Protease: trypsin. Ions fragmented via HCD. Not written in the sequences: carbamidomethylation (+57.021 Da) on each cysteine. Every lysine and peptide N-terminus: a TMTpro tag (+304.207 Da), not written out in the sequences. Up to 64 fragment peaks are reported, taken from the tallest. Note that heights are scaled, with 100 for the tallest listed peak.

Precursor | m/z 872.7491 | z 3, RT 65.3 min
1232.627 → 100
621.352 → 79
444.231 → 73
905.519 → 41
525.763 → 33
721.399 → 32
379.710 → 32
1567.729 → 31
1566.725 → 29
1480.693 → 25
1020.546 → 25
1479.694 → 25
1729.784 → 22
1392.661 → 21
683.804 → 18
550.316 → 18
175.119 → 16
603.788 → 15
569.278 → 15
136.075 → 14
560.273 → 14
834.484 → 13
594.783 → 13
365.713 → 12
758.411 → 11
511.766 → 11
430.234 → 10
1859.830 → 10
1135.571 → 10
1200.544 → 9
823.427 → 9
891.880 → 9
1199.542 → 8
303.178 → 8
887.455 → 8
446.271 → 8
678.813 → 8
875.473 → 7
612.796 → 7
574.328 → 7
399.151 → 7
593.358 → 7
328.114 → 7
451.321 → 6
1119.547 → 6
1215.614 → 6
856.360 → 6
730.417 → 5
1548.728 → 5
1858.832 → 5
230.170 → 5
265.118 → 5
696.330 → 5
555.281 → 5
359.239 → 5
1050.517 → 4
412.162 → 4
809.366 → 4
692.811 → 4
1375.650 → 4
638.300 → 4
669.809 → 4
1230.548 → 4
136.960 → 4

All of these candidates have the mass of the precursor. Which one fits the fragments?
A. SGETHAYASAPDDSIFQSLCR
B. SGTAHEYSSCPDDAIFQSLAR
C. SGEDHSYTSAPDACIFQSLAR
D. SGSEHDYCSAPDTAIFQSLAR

(B)
Matching the b and y ions to the spectrum gives 7 for A, 28 for B, 7 for C and 9 for D.

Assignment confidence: near certain
Peak identities:
136.075	immonium Y
175.119	y1
328.114	int PDD
359.239	y3
379.710	b5^2
399.151	int PDDA
444.231	b6^2
446.271	y4
525.763	b7^2
550.316	b3
560.273	b8-18^2
569.278	b8^2
574.328	y5
593.358	a4
603.788	b9-18^2
612.796	b9^2
621.352	b4
683.804	b10-18^2
692.811	b10^2
721.399	y6
730.417	a5
758.411	b5
834.484	y7
856.360	b13^2
887.455	b6
891.880	b14^2
905.519	y8
1020.546	y9
1050.517	b7
1119.547	b8-18
1135.571	y10
1232.627	y11
1392.661	y12
1479.694	y13
1480.693	y13 M+1
1566.725	y14
1567.729	y14 M+1
1729.784	y15
1858.832	y16
1859.830	y16 M+1